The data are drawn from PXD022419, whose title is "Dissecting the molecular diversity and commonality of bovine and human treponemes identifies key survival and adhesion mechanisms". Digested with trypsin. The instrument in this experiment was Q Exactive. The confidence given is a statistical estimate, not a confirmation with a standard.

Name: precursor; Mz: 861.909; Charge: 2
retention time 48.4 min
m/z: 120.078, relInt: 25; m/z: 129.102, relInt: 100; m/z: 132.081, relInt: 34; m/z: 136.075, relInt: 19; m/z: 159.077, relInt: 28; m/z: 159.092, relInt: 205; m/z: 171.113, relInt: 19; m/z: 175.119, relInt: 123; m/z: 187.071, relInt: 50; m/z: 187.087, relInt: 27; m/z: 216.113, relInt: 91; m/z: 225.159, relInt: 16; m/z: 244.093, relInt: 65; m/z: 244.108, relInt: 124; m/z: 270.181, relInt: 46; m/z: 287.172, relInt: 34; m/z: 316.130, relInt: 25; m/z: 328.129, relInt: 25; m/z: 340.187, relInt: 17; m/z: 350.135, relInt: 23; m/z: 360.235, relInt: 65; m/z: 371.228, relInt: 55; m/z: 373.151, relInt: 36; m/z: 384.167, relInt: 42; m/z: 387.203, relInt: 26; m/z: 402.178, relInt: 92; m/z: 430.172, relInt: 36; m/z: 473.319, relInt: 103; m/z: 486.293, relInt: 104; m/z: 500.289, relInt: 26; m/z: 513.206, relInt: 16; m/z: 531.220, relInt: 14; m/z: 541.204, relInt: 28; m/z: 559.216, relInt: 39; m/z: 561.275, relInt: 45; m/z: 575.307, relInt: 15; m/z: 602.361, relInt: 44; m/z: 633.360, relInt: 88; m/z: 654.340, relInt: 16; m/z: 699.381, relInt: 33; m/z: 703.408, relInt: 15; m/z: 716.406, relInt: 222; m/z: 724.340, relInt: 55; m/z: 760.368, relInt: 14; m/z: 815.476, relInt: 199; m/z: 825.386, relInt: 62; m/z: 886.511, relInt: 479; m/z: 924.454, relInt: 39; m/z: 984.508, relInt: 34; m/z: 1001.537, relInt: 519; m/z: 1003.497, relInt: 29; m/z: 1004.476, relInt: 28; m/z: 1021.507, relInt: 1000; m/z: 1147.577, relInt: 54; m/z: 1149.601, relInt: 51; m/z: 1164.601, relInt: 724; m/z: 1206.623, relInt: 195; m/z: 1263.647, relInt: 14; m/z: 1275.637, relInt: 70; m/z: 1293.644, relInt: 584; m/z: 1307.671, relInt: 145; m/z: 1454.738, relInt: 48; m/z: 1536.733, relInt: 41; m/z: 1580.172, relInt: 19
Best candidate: GEGWEYDAVNEIGKR 0.99
Modified residues: none
Molecular formula: C75H111N21O26
Backbone bonds with an ion: 12 of 14
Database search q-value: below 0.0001
Protein: ABC transporter, substrate-binding protein, family 3 (TPHV1_150011, A0A0B7GR98)
Observed mass: 1721.803 Da
Order not fixed by the main ion series: G1-E2, G13-K14
Assigned peaks:
m/z: 120.078, relInt: 25, ann: ?; m/z: 129.102, relInt: 100, ann: ?; m/z: 132.081, relInt: 34, ann: ?; m/z: 136.075, relInt: 19, ann: imm(Y); m/z: 159.077, relInt: 28, ann: a2; m/z: 159.092, relInt: 205, ann: imm(W); m/z: 171.113, relInt: 19, ann: int(AV); m/z: 175.119, relInt: 123, ann: y1; m/z: 187.071, relInt: 50, ann: b2; m/z: 187.087, relInt: 27, ann: ?; m/z: 216.113, relInt: 91, ann: int(GW-28); m/z: 225.159, relInt: 16, ann: ?; m/z: 244.093, relInt: 65, ann: b3; m/z: 244.108, relInt: 124, ann: int(GW); m/z: 270.181, relInt: 46, ann: ?; m/z: 287.172, relInt: 34, ann: ?; m/z: 316.130, relInt: 25, ann: int(WE); m/z: 328.129, relInt: 25, ann: ?; m/z: 340.187, relInt: 17, ann: ?; m/z: 350.135, relInt: 23, ann: int(YDA); m/z: 360.235, relInt: 65, ann: y3; m/z: 371.228, relInt: 55, ann: ?; m/z: 373.151, relInt: 36, ann: int(EGW); m/z: 384.167, relInt: 42, ann: ?; m/z: 387.203, relInt: 26, ann: ?; m/z: 402.178, relInt: 92, ann: a4; m/z: 430.172, relInt: 36, ann: b4; m/z: 473.319, relInt: 103, ann: y4; m/z: 486.293, relInt: 104, ann: ?; m/z: 500.289, relInt: 26, ann: ?; m/z: 513.206, relInt: 16, ann: ?; m/z: 531.220, relInt: 14, ann: a5; m/z: 541.204, relInt: 28, ann: b5-18; m/z: 559.216, relInt: 39, ann: b5; m/z: 561.275, relInt: 45, ann: ?; m/z: 575.307, relInt: 15, ann: ?; m/z: 602.361, relInt: 44, ann: y5; m/z: 633.360, relInt: 88, ann: ?; m/z: 654.340, relInt: 16, ann: ?; m/z: 699.381, relInt: 33, ann: y6-17; m/z: 703.408, relInt: 15, ann: ?; m/z: 716.406, relInt: 222, ann: y6; m/z: 724.340, relInt: 55, ann: ?; m/z: 760.368, relInt: 14, ann: y13-17(2+); m/z: 815.476, relInt: 199, ann: y7; m/z: 825.386, relInt: 62, ann: ?; m/z: 886.511, relInt: 479, ann: y8; m/z: 924.454, relInt: 39, ann: ?; m/z: 984.508, relInt: 34, ann: y9-17; m/z: 1001.537, relInt: 519, ann: y9; m/z: 1003.497, relInt: 29, ann: ?; m/z: 1004.476, relInt: 28, ann: ?; m/z: 1021.507, relInt: 1000, ann: ?; m/z: 1147.577, relInt: 54, ann: y10-17; m/z: 1149.601, relInt: 51, ann: ?; m/z: 1164.601, relInt: 724, ann: y10; m/z: 1206.623, relInt: 195, ann: ?; m/z: 1263.647, relInt: 14, ann: ?; m/z: 1275.637, relInt: 70, ann: y11-18; m/z: 1293.644, relInt: 584, ann: y11; m/z: 1307.671, relInt: 145, ann: ?; m/z: 1454.738, relInt: 48, ann: ?; m/z: 1536.733, relInt: 41, ann: y13; m/z: 1580.172, relInt: 19, ann: ?